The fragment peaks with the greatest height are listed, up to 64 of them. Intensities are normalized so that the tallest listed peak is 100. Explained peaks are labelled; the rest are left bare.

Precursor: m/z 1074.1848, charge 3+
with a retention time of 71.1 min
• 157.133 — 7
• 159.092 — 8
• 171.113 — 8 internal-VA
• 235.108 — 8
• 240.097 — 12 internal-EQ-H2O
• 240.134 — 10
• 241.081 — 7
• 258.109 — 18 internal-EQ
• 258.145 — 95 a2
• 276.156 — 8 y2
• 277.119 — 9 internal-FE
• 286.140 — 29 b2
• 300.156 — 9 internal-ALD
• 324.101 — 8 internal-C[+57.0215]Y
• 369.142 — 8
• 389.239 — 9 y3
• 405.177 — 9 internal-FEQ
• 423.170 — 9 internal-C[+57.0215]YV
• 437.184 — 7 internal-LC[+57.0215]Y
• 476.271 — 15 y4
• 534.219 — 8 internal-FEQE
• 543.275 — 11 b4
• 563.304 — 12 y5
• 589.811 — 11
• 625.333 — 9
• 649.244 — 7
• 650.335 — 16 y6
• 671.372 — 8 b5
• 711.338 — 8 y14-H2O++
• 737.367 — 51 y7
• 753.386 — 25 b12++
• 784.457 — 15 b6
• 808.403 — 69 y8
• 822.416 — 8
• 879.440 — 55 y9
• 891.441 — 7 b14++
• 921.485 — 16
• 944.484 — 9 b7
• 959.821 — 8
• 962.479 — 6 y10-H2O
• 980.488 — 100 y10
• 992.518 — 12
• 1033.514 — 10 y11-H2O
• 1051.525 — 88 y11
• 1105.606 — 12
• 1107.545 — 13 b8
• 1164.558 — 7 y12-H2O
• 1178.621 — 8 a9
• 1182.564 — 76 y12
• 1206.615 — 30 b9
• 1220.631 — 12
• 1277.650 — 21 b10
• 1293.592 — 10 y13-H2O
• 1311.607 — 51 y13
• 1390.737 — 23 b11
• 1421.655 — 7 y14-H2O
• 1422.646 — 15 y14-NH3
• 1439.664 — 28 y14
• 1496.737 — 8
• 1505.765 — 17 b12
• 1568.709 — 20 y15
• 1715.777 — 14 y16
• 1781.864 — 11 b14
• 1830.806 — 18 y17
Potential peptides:
#1 [+57.0215]-DIKEKLC[+57.0215]YVALDFEQEMATAASSSSLEK, 0.70

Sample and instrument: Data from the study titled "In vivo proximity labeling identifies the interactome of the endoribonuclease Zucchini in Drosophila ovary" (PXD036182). Origin (species): Drosophila melanogaster. Conditions of this sample: material: ovary; genotype: transgenic Zucchini-TurboID; treatment: bait: Zucchini-TurboID; extract: streptavidin-enriched biotinylated peptides. Proteins were digested with trypsin. Fragmentation was carried out by HCD, with Orbitrap Eclipse as the instrument.